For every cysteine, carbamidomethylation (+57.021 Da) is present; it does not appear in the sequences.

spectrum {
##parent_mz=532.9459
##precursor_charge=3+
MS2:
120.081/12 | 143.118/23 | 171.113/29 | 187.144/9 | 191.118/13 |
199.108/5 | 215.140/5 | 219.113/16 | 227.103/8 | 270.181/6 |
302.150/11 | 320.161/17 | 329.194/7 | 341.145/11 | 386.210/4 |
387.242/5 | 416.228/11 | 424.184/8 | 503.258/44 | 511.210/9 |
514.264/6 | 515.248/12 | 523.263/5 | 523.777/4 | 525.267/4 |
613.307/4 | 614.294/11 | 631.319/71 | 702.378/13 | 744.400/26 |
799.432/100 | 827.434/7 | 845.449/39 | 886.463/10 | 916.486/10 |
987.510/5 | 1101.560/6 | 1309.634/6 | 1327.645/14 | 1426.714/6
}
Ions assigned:
143.118  a_2
171.113  b_2
270.181  b_3
341.145  internal PEN
514.264  y_4-H2O
515.248  y_4-NH3
525.267  internal PAVQE
702.378  y_6
799.432  y_7
886.463  y_8
987.510  y_9
1101.560  y_10
1309.634  y_12-H2O
1327.645  y_12
1426.714  y_13
Best hit: AVVPENTSPAVQEQK
Estimated confidence: 99%
Other candidates: nothing close
Modified residues: none
Chemical formula: C68H113N19O25
Mass error: +0.2 ppm
Explained intensity: 41%
Protein match: Protein sly1 homolog (LOC113497207, A0A7E5VWE7)
Residues: 281-295
Species: Trichoplusia ni
Precursor neutral mass: 1595.816 Da

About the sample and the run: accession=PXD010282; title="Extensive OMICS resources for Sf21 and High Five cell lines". Species in the dataset: Spodoptera frugiperda and Trichoplusia ni. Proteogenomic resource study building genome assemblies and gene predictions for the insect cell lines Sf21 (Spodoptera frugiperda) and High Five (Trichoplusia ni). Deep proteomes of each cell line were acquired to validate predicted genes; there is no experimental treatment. Conditions of this sample: strain: High Five; material: cells; extract: tryptic peptides, high pH reversed-phase prefractionated; method: MaxQuant Andromeda peak list, HCD FTMS. The peptides come from proteins digested with trypsin. Peaks come from MaxQuant's processed lists, in which most multiply charged fragments are given as 1+.